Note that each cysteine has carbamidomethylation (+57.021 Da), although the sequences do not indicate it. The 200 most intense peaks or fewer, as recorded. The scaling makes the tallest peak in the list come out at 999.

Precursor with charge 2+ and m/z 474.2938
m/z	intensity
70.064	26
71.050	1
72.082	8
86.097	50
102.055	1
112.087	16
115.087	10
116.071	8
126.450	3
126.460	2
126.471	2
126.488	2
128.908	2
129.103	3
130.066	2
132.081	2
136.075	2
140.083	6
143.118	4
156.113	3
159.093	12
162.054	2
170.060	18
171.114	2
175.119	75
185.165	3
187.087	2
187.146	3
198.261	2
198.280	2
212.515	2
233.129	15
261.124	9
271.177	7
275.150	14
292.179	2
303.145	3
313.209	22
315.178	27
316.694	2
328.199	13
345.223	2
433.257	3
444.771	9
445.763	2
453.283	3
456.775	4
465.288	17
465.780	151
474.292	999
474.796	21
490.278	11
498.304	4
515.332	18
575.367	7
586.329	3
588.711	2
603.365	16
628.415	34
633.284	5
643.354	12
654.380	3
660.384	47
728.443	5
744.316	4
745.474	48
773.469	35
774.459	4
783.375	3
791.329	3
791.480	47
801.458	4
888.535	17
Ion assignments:
175.119 y1
345.223 y3
515.332 y5
628.415 y6
791.480 y7
433.257 b3
490.278 b4
603.365 b5
660.384 b6
773.469 b7
271.177 y2-NH3
328.199 y3-NH3
498.304 y5-NH3
774.459 y7-NH3
303.145 b2-NH3
643.354 b6-NH3
292.179 a2
575.367 a5
745.474 a7
465.288 precursor-H2O^2
465.780 precursor-NH3^2
474.292 precursor^2
143.118 LG-CO internal
171.114 LG internal
86.097 Imm-L/I
112.087 Imm-R-NH3
136.075 Imm-Y
474.796 precursor^2+i
Peptide candidates:
#1 RYLGLGLR (0.99)
Modified residues: none; Calculated mass: 946.5712 Da; Precursor error: +1.9 ppm; Stretches of unproven order: none

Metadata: Sample origin: Sordaria macrospora. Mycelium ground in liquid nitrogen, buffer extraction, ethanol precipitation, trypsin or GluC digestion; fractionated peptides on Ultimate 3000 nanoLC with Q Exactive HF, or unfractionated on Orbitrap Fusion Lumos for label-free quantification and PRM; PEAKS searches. Conditions of this sample: strain: R19027 (wild type); genotype: wild type; genome: PRJNA391581; material: mycelium; time: 7 days; medium: BMM liquid medium; method: trypsin digestion, pH 8. Protease used: trypsin.